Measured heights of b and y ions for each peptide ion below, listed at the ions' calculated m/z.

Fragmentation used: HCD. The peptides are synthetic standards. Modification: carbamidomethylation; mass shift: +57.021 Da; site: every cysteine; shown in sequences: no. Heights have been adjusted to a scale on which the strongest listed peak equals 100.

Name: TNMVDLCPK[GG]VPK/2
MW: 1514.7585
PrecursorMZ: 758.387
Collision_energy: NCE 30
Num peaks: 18
147.113 6 y(1)
216.098 100 b(2)
244.166 42 y(2)
343.234 7 y(3)
347.138 54 b(3)
446.207 6 b(4)
561.234 9 b(5)
585.372 3 y(4)
650.841 3 y(10)++
674.318 3 b(6)
682.425 57 y(5)
834.348 4 b(7)
842.455 34 y(6)
955.539 21 y(7)
1070.566 79 y(8)
1169.635 33 y(9)
1272.608 4 b(10)
1300.675 12 y(10)

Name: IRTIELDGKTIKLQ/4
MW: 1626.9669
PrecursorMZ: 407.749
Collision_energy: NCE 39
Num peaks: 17
147.076 95 y(1)
186.124 51 b(3)++
260.160 41 y(2)
270.192 67 b(2)
365.745 5 y(6)++
371.240 100 b(3)
388.255 79 y(3)
394.255 7 y(7)++
451.769 14 y(8)++
484.324 52 b(4)
501.340 16 y(4)
508.311 2 y(9)++
602.387 29 y(5)
613.367 38 b(5)
730.482 3 y(6)
787.504 6 y(7)
902.531 3 y(8)

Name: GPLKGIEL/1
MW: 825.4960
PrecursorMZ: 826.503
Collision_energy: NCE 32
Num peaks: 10
155.081 91 b(2)
261.145 3 y(2)
268.166 81 b(3)
396.261 71 b(4)
453.282 76 b(5)
559.345 92 y(5)
566.366 100 b(6)
672.429 6 y(6)
695.409 70 b(7)
769.482 6 y(7)

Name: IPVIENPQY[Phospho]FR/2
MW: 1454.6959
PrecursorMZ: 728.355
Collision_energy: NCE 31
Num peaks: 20
175.119 7 y(1)
211.144 38 b(2)
310.213 55 b(3)
322.187 6 y(2)
395.668 5 y(5)++
423.297 9 b(4)
452.689 2 y(6)++
552.339 9 b(5)
565.217 7 y(3)
573.753 4 y(8)++
623.287 2 y(9)++
666.382 7 b(6)
671.813 85 y(10)++
693.276 4 y(4)
790.328 100 y(5)
904.371 56 y(6)
1033.414 27 y(7)
1146.498 71 y(8)
1245.566 37 y(9)
1342.619 10 y(10)

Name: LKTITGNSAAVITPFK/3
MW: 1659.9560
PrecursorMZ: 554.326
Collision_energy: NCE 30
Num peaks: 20
147.113 15 y(1)
294.181 10 y(2)
303.186 3 y(5)++
352.721 5 y(6)++
364.719 4 b(7)++
391.234 100 y(3)
408.235 12 b(8)++
443.753 12 b(9)++
479.272 9 b(10)++
492.282 74 y(4)
605.366 100 y(5)
704.434 81 y(6)
728.430 16 b(7)
775.471 72 y(7)
815.462 26 b(8)
846.508 14 y(8)
886.499 32 b(9)
933.540 3 y(9)
957.536 38 b(10)
1056.605 7 b(11)

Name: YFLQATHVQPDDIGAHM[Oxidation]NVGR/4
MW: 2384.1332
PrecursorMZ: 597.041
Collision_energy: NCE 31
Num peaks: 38
175.119 7 y(1)
232.140 7 y(2)
311.139 67 b(2)
324.168 2 y(9)+++
331.209 4 y(3)
365.177 22 y(6)++
400.695 7 y(7)++
424.223 6 b(3)
429.206 20 y(8)++
433.203 2 y(12)+++
445.252 11 y(4)
485.748 59 y(9)++
543.261 13 y(10)++
554.599 13 y(15)+++
588.281 17 y(16)+++
592.287 15 y(5)
600.775 4 y(11)++
611.960 26 y(17)+++
649.301 100 y(12)++
650.820 4 b(11)++
654.646 24 y(18)+++
692.341 87 y(19)+++
708.333 2 b(12)++
713.331 9 y(13)++
729.346 17 y(6)
741.364 22 y(20)+++
762.865 9 y(14)++
800.383 9 y(7)
831.394 13 y(15)++
857.405 20 y(8)
861.425 2 b(7)
881.918 6 y(16)++
917.437 11 y(17)++
970.489 4 y(9)
981.466 4 y(18)++
1085.516 2 y(10)
1088.552 2 b(9)
1297.595 9 y(12)

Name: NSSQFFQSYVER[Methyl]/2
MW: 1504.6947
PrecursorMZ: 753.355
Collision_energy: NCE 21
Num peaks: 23
189.135 11 y(1)
202.082 37 b(2)
289.114 7 b(3)
318.177 17 y(2)
417.173 30 b(4)
417.246 17 y(3)
545.272 4 y(8)++
564.241 40 b(5)
580.309 18 y(4)
609.301 20 y(9)++
652.817 61 y(10)++
667.341 60 y(5)
696.333 18 y(11)++
711.310 19 b(6)
795.400 63 y(6)
839.368 16 b(7)
926.400 7 b(8)
942.468 100 y(7)
1089.536 88 y(8)
1188.532 6 b(10)
1217.595 27 y(9)
1304.627 18 y(10)
1317.575 4 b(11)

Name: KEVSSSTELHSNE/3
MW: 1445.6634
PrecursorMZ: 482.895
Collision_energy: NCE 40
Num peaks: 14
148.060 100 y(1)
258.145 20 b(2)
357.213 35 b(3)
444.245 29 b(4)
481.245 11 b(9)++
486.194 31 y(4)
531.277 25 b(5)
593.291 6 b(11)++
599.278 21 y(5)
618.309 15 b(6)
728.321 13 y(6)
829.369 4 y(7)
848.400 8 b(8)
961.484 8 b(9)

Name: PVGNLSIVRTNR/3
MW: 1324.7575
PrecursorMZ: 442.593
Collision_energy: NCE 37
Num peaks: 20
175.119 22 y(1)
197.128 8 b(2)
254.150 2 b(3)
289.162 2 y(2)
323.193 2 y(5)++
368.193 1 b(4)
379.735 4 y(6)++
390.210 9 y(3)
423.251 7 y(7)++
479.793 8 y(8)++
536.815 7 y(9)++
546.311 1 y(4)
565.325 100 y(10)++
568.309 1 b(6)
614.860 60 y(11)++
645.379 2 y(5)
758.463 2 y(6)
845.495 4 y(7)
958.579 1 y(8)
1072.622 3 y(9)

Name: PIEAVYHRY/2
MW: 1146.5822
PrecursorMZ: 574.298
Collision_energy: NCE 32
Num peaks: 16
182.081 24 y(1)
211.144 31 b(2)
338.182 5 y(2)
340.187 20 b(3)
369.190 2 y(5)++
404.709 2 y(6)++
411.224 15 b(4)
475.241 16 y(3)
510.292 3 b(5)
525.772 3 y(8)++
638.305 34 y(4)
737.373 23 y(5)
808.410 43 y(6)
810.414 6 b(7)
937.453 100 y(7)
1050.537 26 y(8)

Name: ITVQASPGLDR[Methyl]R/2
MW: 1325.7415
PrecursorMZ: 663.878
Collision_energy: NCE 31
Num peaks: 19
175.119 22 y(1)
215.139 31 b(2)
345.236 100 y(2)
364.214 9 y(6)++
407.730 7 y(7)++
442.266 10 b(4)
443.249 8 y(8)++
507.278 31 y(9)++
513.303 16 b(5)
556.812 61 y(10)++
573.347 5 y(4)
600.335 24 b(6)
607.336 37 y(11)++
727.421 31 y(6)
754.409 6 b(8)
814.453 16 y(7)
867.493 8 b(9)
885.490 9 y(8)
982.520 25 b(10)

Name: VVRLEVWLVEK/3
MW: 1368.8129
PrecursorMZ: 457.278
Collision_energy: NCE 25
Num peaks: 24
147.113 16 y(1)
199.144 7 b(2)
244.658 10 y(4)++
276.155 21 y(2)
299.190 23 b(5)++
337.697 23 y(5)++
348.724 6 b(6)++
355.245 4 b(3)
375.224 52 y(3)
387.231 8 y(6)++
441.763 16 b(7)++
468.329 3 b(4)
488.308 89 y(4)
498.305 19 b(8)++
586.345 53 y(9)++
597.372 100 b(5)
612.361 5 b(10)++
635.880 85 y(10)++
674.387 73 y(5)
696.440 91 b(6)
773.456 12 y(6)
882.520 27 b(7)
902.498 2 y(7)
995.604 6 b(8)

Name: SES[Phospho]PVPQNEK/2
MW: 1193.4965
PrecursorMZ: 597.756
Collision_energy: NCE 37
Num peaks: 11
147.113 3 y(1)
217.082 8 b(2)
276.155 1 y(2)
308.158 5 y(5)++
384.080 5 b(3)
390.198 12 y(3)
406.219 1 y(7)++
518.257 4 y(4)
615.310 100 y(5)
714.378 7 y(6)
811.431 7 y(7)

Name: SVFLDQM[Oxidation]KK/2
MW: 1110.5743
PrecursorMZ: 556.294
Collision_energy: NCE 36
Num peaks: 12
147.113 19 y(1)
187.108 82 b(2)
275.208 17 y(2)
333.168 3 y(5)++
334.176 26 b(3)
389.710 22 y(6)++
422.243 26 y(3)
463.244 40 y(7)++
550.302 28 y(4)
665.329 100 y(5)
778.413 58 y(6)
925.481 88 y(7)